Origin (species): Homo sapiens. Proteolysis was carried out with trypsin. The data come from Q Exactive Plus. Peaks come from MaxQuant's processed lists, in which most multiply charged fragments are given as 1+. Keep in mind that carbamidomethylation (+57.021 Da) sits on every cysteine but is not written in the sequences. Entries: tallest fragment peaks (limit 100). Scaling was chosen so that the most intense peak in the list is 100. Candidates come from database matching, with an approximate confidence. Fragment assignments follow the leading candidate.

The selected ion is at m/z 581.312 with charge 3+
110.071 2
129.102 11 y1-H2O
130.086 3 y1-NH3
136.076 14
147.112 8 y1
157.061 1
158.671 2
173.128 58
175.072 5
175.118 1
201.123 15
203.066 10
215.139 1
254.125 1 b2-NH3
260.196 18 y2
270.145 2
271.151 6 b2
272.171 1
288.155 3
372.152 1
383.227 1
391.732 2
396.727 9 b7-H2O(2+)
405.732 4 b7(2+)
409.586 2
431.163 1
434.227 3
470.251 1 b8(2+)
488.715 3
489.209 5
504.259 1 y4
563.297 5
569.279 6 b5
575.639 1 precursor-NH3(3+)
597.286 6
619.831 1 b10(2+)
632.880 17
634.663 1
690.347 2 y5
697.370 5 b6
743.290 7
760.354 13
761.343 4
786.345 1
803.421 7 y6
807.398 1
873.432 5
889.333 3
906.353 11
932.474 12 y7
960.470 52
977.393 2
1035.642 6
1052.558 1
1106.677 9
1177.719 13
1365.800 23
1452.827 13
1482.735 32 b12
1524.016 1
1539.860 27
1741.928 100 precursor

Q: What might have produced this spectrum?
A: NRPSNKLEIWEDLK (prob. 99%)

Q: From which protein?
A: Peroxisomal biogenesis factor 3 (PEX3, P56589), residues 95 to 108.

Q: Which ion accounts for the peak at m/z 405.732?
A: The peak at m/z 405.732 comes from b7(2+), that is, the first 7 residues (NRPSNKL), charge 2+.

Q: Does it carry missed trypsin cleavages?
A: It contains 1, located after K6.

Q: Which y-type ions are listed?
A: y1, y2, y4, y5, y6 and y7.